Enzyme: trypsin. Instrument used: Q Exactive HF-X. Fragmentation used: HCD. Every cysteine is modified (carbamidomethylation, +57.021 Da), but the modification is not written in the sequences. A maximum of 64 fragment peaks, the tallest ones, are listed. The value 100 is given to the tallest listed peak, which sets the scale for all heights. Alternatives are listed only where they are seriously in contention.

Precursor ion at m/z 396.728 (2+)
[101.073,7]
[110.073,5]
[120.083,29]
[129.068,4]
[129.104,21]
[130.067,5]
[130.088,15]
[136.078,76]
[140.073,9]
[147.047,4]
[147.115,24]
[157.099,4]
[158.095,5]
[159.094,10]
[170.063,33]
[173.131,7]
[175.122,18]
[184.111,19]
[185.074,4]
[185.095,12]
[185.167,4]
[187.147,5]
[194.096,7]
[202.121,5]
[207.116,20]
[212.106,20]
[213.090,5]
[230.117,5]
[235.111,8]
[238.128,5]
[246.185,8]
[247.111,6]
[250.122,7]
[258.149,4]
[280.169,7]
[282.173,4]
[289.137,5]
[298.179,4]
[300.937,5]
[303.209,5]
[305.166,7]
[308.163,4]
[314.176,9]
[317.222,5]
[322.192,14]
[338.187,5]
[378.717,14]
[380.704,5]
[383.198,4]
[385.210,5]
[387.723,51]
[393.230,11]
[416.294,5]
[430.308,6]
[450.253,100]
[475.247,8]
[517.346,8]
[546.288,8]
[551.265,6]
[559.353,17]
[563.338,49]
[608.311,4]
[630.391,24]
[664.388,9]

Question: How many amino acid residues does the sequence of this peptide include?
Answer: Residues: 7.

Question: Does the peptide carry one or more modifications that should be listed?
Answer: No, there is none to report.

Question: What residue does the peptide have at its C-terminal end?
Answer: R, arginine.

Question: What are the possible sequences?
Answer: QTIGAFR
Match probability: 99%
Other candidates: none

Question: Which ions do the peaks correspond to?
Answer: a1+ = 101.073, immonium F = 120.083, GA internal = 129.068, y1-NH3+ = 158.095, y1+ = 175.122, a2+ = 202.121, b2-H2O+ = 212.106, b2-NH3+ = 213.090, b2+ = 230.117, y5++ = 282.173, y2-NH3+ = 305.166, y2+ = 322.192, b4-NH3+ = 383.198, precursor-H2O++ = 387.723, y3+ = 393.230, y4+ = 450.253, y5+ = 563.338, y6+ = 664.388

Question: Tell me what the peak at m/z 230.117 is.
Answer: The signal at m/z 230.117 is annotated b2+: the first 2 residues (QT), charge 1+.